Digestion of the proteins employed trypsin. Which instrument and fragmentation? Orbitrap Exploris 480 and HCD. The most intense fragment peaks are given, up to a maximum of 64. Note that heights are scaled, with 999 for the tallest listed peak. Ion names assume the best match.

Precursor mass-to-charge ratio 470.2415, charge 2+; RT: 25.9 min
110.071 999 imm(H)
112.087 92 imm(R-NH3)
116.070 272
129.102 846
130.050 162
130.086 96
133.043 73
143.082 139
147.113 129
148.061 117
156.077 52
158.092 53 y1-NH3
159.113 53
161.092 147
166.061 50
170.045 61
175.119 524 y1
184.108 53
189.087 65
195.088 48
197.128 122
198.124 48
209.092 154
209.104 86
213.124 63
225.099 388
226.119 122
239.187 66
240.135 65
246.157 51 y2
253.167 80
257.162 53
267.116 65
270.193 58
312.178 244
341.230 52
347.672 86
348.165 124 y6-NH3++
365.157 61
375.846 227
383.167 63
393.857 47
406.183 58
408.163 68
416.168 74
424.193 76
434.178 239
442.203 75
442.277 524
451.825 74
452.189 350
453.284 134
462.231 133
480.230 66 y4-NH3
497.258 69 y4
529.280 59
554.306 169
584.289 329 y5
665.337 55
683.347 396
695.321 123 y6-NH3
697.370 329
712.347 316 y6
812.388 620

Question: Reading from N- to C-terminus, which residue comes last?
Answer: R = arginine.

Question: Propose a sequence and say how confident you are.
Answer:
- GGIQSNHAR (prob. 99%)

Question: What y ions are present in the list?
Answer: y1, y2, y4, y5 and y6.